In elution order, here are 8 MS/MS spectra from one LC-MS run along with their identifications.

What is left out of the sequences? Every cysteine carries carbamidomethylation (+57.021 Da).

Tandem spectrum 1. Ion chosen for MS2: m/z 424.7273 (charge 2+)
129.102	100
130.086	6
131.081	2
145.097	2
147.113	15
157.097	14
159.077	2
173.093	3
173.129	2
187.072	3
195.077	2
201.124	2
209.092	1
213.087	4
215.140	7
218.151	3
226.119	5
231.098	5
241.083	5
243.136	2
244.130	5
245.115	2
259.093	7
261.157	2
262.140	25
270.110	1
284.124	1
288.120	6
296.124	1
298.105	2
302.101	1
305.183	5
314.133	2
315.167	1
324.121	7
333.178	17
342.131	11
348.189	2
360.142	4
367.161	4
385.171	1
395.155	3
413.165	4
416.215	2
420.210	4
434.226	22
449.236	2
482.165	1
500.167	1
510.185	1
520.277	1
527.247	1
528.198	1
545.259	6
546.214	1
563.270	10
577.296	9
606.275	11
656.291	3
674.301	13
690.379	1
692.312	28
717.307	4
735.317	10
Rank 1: ASIGATSNK - 0.90
Modifications: none
Peaks accounted for:
147.113: y1
261.157: y2
348.189: y3
449.236: y4
520.277: y5
577.296: y6
690.379: y7
159.077: b2
129.102: y1-H2O
130.086: y1-NH3
244.130: y2-NH3
131.081: a2
416.215: prec-NH3++

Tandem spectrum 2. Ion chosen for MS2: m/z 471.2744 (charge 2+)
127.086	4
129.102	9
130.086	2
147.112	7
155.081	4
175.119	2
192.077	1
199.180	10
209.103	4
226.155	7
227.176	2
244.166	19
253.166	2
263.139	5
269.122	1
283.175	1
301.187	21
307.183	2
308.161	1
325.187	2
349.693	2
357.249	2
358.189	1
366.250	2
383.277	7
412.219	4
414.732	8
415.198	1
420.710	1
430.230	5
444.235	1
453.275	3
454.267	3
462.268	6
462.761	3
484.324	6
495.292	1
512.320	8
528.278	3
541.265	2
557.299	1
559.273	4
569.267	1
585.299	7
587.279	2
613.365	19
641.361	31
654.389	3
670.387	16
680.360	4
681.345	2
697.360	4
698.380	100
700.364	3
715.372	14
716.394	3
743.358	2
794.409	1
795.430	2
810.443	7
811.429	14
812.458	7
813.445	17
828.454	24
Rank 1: ILREEGPK - 0.99
Modifications: none
Peaks accounted for:
147.112: y1
244.166: y2
301.187: y3
430.230: y4
559.273: y5
715.372: y6
358.189: y6++
828.454: y7
414.732: y7++
227.176: b2
383.277: b3
512.320: b4
641.361: b5
698.380: b6
349.693: b6++
795.430: b7
129.102: y1-H2O
130.086: y1-NH3
226.155: y2-H2O
283.175: y3-H2O
412.219: y4-H2O
541.265: y5-H2O
697.360: y6-H2O
810.443: y7-H2O
811.429: y7-NH3
366.250: b3-NH3
495.292: b4-NH3
199.180: a2
484.324: a4
613.365: a5
670.387: a6
462.268: prec-H2O++
462.761: prec-NH3++
127.086: internal GP-CO
155.081: internal GP
528.278: internal LREE

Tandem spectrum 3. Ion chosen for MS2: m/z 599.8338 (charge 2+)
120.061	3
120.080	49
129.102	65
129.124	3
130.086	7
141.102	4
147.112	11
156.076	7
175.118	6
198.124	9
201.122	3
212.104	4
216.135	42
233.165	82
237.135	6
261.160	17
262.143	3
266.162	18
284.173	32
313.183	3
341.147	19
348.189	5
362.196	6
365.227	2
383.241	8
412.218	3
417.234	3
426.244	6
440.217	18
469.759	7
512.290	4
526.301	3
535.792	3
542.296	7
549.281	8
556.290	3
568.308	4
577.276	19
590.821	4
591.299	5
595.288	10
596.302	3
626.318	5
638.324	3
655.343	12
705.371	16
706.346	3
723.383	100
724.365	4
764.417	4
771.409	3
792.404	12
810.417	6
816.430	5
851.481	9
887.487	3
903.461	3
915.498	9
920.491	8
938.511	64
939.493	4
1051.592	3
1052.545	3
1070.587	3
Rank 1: FISKPNEVHK - 0.99
Modifications: none
Peaks accounted for:
147.112: y1
284.173: y2
383.241: y3
512.290: y4
626.318: y5
723.383: y6
362.196: y6++
851.481: y7
426.244: y7++
938.511: y8
469.759: y8++
1051.592: y9
526.301: y9++
261.160: b2
348.189: b3
816.430: b7
915.498: b8
1052.545: b9
129.102: y1-H2O
130.086: y1-NH3
266.162: y2-H2O
705.371: y6-H2O
706.346: y6-NH3
417.234: y7-H2O++
920.491: y8-H2O
233.165: a2
590.821: prec-H2O++
198.124: internal SK-H2O
201.122: internal IS
212.104: internal PN
216.135: internal SK
237.135: internal VH
341.147: internal PNE
440.217: internal PNEV
577.276: internal PNEVH
120.080: Imm-F

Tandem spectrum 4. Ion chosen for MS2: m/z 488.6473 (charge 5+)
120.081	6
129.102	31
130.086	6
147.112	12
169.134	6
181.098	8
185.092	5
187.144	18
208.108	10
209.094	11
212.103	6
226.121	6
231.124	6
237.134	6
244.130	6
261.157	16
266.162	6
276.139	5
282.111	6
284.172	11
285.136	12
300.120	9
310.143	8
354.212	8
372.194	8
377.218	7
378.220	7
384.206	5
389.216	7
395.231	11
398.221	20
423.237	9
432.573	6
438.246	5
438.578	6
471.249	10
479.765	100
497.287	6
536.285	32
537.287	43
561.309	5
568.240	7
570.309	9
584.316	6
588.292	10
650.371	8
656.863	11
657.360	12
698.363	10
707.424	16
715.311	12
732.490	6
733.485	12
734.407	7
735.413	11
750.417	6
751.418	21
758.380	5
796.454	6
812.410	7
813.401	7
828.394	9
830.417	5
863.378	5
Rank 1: LFHVSEDPSDPNEKHPNLVHK - 0.90
Modifications: none
Peaks accounted for:
147.112: y1
284.172: y2
707.424: y6
354.212: y6++
656.863: y11++
438.246: y11+++
261.157: b2
398.221: b3
497.287: b4
584.316: b5
828.394: b7
129.102: y1-H2O
130.086: y1-NH3
266.162: y2-H2O
120.081: Imm-F
438.578: y11+++ 13C
657.360: y11++ 13C

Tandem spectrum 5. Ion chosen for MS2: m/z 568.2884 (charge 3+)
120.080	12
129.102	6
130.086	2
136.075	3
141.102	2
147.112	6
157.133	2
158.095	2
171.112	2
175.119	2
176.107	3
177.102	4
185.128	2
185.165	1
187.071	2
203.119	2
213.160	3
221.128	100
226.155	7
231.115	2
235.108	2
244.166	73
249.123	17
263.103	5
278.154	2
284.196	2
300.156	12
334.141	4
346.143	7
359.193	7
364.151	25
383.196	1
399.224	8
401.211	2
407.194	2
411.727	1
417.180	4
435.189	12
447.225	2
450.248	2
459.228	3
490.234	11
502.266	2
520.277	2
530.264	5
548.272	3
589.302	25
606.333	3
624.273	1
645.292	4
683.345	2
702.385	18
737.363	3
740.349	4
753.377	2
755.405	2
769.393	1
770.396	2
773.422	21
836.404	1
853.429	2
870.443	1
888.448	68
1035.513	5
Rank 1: TPATAEAQHIIYEMK - 0.90
Modifications: none
Peaks accounted for:
147.112: y1
278.154: y2
407.194: y3
683.345: y5
129.102: y1-H2O
130.086: y1-NH3
171.112: a2
136.075: Imm-Y
Probable co-eluting peptide: TFDAIVMDPK (2+), giving y2 244.166, b2 249.123, y3 359.193, b3 364.151, b4 435.189, y4 490.234, b5 548.272, y5 589.302, y6 702.385, y7 773.422, y8 888.448, y9 1035.513

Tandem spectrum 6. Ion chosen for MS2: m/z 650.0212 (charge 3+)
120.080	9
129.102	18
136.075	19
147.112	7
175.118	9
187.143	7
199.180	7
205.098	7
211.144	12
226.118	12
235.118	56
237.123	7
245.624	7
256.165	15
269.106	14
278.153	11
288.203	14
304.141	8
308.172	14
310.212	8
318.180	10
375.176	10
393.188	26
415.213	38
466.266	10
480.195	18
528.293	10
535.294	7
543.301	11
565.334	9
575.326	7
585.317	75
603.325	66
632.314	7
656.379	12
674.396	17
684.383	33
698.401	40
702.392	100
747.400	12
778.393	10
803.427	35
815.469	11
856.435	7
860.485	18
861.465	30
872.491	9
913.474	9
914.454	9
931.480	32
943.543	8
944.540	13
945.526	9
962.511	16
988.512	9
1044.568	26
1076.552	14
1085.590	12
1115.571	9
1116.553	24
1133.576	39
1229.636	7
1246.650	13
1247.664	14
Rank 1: HPSAPLVIGNTYLGLHMK - 0.99
Modifications: none
Peaks accounted for:
147.112: y1
278.153: y2
415.213: y3
528.293: y4
585.317: y5
698.401: y6
861.465: y7
962.511: y8
1076.552: y9
1133.576: y10
1246.650: y11
235.118: b2
393.188: b4
245.624: b5++
603.325: b6
702.392: b7
815.469: b8
872.491: b9
129.102: y1-H2O
1115.571: y10-H2O
1116.553: y10-NH3
1229.636: y11-NH3
304.141: b3-H2O
375.176: b4-H2O
684.383: b7-H2O
535.294: b11-H2O++
575.326: a6
674.396: a7
211.144: internal PL
269.106: internal HM
308.172: internal GLH
310.212: internal PLV
466.266: internal PSAPL
565.334: internal PSAPLV
136.075: Imm-Y
1247.664: y11 13C

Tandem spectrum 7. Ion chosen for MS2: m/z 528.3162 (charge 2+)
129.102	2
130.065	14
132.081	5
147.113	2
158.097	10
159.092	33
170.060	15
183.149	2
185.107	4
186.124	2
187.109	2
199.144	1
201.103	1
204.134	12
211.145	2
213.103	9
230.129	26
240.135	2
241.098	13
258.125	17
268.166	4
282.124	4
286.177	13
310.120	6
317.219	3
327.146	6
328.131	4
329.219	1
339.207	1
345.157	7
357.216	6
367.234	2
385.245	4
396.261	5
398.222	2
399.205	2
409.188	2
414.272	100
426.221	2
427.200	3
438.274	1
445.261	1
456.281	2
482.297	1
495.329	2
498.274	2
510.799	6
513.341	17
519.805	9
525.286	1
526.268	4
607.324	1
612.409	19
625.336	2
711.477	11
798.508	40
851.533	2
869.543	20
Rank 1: WASVVVPLGK - 0.99
Modifications: none
Peaks accounted for:
147.113: y1
204.134: y2
317.219: y3
414.272: y4
513.341: y5
612.409: y6
711.477: y7
798.508: y8
869.543: y9
258.125: b2
345.157: b3
129.102: y1-H2O
186.124: y2-H2O
187.109: y2-NH3
396.261: y4-H2O
851.533: y9-H2O
327.146: b3-H2O
525.286: b5-H2O
230.129: a2
519.805: prec-NH3++
183.149: internal PL-CO
199.144: internal VV
211.145: internal PL
268.166: internal PLG
286.177: internal SVV
357.216: internal ASVV
367.234: internal VPLG
385.245: internal SVVV
159.092: Imm-W

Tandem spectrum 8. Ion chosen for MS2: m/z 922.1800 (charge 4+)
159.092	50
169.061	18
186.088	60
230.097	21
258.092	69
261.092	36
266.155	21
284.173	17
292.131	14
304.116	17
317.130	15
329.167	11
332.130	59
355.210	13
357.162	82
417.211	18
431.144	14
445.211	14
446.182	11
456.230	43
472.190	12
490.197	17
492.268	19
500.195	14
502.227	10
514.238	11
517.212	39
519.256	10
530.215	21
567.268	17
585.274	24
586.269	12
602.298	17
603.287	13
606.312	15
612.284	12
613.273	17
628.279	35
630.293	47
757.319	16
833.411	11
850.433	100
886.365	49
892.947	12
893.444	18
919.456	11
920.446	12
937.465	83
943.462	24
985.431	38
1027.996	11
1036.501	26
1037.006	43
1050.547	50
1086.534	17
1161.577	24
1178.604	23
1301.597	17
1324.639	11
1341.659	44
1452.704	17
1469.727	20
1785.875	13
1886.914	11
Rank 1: GQMEAIPCVVGDEEVWTSDIQYQLSPFNHAHK - 0.99
Modifications: only the fixed ones
Peaks accounted for:
284.173: y2
355.210: y3
492.268: y4
606.312: y5
850.433: y7
937.465: y8
1050.547: y9
1178.604: y10
1341.659: y11
1469.727: y12
892.947: y15++
943.462: y16++
1036.501: y17++
186.088: b2
317.130: b3
517.212: b5
630.293: b6
833.411: y7-NH3
417.211: y7-NH3++
919.456: y8-H2O
920.446: y8-NH3
1161.577: y10-NH3
1324.639: y11-NH3
1452.704: y12-NH3
1027.996: y17-NH3++
169.061: b2-NH3
612.284: b6-H2O
613.273: b6-NH3
602.298: a6
230.097: internal PC-CO
258.092: internal PC
261.092: internal ME
292.131: internal QY
304.116: internal TSD
332.130: internal MEA
357.162: internal PCV
431.144: internal GDEE
445.211: internal MEAI
456.230: internal PCVV
490.197: internal WTSD
567.268: internal PFNHA
628.279: internal PCVVGD
159.092: Imm-W
893.444: y15++ 13C
1037.006: y17++ 13C

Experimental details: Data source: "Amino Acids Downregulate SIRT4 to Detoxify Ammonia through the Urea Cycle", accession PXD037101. The material is from Mus musculus. Enzyme used for proteolysis: trypsin. For these measurements the instrument was Orbitrap Fusion Lumos and fragmentation was done by HCD.